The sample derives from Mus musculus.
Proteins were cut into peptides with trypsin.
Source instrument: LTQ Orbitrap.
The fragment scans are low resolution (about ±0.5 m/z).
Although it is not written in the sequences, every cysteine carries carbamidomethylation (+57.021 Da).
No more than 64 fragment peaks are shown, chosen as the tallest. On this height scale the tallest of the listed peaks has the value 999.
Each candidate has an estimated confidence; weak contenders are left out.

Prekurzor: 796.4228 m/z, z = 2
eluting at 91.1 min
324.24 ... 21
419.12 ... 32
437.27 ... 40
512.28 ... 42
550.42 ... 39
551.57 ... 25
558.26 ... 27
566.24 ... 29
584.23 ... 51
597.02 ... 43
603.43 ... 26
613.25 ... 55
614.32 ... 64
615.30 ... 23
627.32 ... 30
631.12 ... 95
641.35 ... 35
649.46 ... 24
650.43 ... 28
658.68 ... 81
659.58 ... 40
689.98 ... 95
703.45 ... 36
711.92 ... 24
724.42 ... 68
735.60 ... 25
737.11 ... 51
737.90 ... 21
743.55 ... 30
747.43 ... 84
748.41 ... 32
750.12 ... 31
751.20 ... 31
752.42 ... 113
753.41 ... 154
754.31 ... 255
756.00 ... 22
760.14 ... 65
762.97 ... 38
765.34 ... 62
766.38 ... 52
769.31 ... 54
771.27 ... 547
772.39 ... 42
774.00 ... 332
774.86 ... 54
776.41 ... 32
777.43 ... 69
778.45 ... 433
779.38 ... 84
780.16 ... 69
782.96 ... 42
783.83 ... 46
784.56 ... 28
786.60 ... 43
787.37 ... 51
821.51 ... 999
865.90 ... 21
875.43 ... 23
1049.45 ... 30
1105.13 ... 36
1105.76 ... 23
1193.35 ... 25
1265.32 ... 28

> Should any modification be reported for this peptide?
Yes, report a heavy SILAC label on R14.

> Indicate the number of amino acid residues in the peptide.
Number of residues: 14.

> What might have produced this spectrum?
NVLCGNIPPDLFAR[Label:13C(6)] 99%

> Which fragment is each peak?
y4 at 512.28 | y5 at 627.32 | b6-NH3 at 641.35 | y12(2+) at 689.98 | y6 at 724.42 | b7-H2O at 753.41 | b7-NH3 at 754.31 | b7 at 771.27 | b7+i at 772.39 | y7 at 821.51 | y10 at 1105.76

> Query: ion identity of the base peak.
The ion observed at m/z 821.51 is y7. It represents the last 7 residues (PPDLFAR), charge 1+.

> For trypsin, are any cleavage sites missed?
No missed cleavages.

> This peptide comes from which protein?
Transcription elongation factor A protein 1 (Tcea1, P10711), residues 209 to 222.